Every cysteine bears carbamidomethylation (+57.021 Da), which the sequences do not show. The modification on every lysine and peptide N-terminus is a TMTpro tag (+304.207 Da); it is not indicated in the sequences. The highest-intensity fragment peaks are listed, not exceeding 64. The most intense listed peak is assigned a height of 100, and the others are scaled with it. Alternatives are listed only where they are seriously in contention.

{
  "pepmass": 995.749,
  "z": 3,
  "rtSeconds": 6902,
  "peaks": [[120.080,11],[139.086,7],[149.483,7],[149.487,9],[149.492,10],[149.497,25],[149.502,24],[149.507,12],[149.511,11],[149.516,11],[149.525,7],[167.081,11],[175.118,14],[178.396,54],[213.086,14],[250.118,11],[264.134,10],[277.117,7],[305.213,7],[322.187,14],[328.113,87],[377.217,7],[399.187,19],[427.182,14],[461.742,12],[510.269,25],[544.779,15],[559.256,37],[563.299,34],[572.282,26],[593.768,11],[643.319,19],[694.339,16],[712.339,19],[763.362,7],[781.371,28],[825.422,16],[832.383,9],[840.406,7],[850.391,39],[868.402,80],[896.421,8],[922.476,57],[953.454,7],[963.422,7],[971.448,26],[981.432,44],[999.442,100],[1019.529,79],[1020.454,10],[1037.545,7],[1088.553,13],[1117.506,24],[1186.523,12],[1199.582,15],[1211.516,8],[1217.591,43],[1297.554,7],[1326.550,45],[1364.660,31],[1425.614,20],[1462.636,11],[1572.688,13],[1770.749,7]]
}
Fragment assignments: 120.080 [Imm-F], 175.118 [y1], 213.086 [int(PD)], 277.117 [int(FE)], 305.213 [intact tag], 322.187 [y2], 328.113 [int(PDD)], 427.182 [int(PDDV)], 461.742 [y8-H3PO4 2+], 510.269 [y9-H3PO4 2+], 559.256 [y9 2+], 563.299 [b2], 572.282 [y4], 593.768 [y10-H3PO4 2+], 643.319 [y5], 694.339 [b3], 712.339 [y6-H3PO4], 763.362 [b4-H2O], 781.371 [b4], 825.422 [y7-H3PO4], 840.406 [a5], 850.391 [b5-H2O], 868.402 [b5], 922.476 [y8-H3PO4], 971.448 [a6], 981.432 [b6-H2O], 999.442 [b6], 1019.529 [y9-H3PO4], 1020.454 [y8], 1117.506 [y9], 1186.523 [y10-H3PO4], 1211.516 [b8], 1326.550 [b9], 1425.614 [b10], 1462.636 [y12-H3PO4], 1572.688 [b11], 1770.749 [b13-H3PO4]
Ranked matches:
* EEMSSMPDDVFES[Phospho]PPLS[Phospho]ASYFR	very strong, 99%
Mods: phosphorylation on S13 and phosphorylation on S17; Elemental formula: C118[13C]7H188N26[15N]2O48P2S2; Calculated monoisotopic mass: 2984.2223 Da; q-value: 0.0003; Source protein: Inactive rhomboid protein 2 (RHBDF2, Q6PJF5); Residues: 297-318; Observed mass: 2984.225 Da

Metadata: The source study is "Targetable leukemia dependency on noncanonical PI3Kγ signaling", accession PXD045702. Sampled organism(s): Homo sapiens. The protease used was trypsin. Tandem mass spectra were obtained on Orbitrap Fusion Lumos by means of HCD fragmentation.